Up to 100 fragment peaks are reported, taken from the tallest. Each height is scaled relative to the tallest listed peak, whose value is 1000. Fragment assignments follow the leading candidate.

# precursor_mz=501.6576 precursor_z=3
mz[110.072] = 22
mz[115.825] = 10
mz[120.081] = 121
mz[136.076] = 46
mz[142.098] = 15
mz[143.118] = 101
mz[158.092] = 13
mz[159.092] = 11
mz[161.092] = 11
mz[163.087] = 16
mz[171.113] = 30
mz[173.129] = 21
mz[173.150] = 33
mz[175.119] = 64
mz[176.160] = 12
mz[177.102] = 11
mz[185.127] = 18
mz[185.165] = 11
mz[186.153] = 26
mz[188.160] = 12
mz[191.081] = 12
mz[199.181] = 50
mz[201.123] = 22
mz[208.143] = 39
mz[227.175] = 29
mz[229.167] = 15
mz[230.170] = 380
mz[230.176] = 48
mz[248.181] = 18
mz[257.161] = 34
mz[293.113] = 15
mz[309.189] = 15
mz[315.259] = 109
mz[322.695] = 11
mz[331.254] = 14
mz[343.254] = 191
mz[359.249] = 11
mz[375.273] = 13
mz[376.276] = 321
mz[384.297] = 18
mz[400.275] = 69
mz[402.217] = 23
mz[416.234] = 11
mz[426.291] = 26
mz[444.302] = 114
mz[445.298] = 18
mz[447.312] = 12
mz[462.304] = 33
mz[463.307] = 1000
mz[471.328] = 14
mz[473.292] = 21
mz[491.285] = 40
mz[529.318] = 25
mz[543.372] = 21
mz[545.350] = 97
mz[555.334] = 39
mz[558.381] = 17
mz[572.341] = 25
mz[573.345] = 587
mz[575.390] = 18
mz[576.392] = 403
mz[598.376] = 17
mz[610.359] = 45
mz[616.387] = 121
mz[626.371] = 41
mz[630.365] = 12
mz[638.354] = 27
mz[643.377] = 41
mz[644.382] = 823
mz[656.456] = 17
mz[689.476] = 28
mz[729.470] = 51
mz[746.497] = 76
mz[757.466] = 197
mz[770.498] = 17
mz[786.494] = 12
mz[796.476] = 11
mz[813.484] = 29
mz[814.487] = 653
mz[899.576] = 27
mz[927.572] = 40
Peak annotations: 376.276 is y1+ +K[TMT6plex], 463.307 is y2+ +S, 576.392 is y3+ +I, 689.476 is y4+ +I, 746.497 is y5+ +G, 343.254 is b1+ +[TMT6plex]-I, 444.302 is b2+ +T, 573.345 is b3+ +E, 644.382 is b4+ +A, 757.466 is b5+ +I, 814.487 is b6+ +G, 927.572 is b7+ +I, 359.249 is y1-NH3+, 445.298 is y2-H2O+, 558.381 is y3-H2O+, 729.470 is y5-NH3+, 572.341 is y9-NH3++, 426.291 is b2-H2O+, 555.334 is b3-H2O+, 626.371 is b4-H2O+, 796.476 is b6-H2O+, 315.259 is a1+, 545.350 is a3+, 616.387 is a4+, 786.494 is a6+, 899.576 is a7+, 143.118 is internal-IG-CO, 171.113 is internal-IG, 173.129 is internal-IS-CO, 185.127 is internal-AI, 199.181 is internal-II-CO, 201.123 is internal-IS, 227.175 is internal-II, 230.170 is whole tag
Proposed sequence: [TMT6plex]-ITEAIGIISK[TMT6plex] (0.99)
Molecular formula: C63[13C]8H125N13[15N]2O19; Calculated mass: 1501.9485 Da; Precursor mass error: +1.6 ppm; Matched intensity: 83%; Cleavages seen: 9 of 9

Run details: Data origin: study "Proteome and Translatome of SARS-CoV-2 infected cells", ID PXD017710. Derived from Homo sapiens. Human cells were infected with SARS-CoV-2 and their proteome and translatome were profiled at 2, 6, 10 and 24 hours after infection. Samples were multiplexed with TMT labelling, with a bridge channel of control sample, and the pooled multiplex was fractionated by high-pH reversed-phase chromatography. The sample: run type: fraction series; material: cells; fraction: 6. Proteolysis: trypsin. MS2 spectra: HCD, acquired on Q Exactive HF.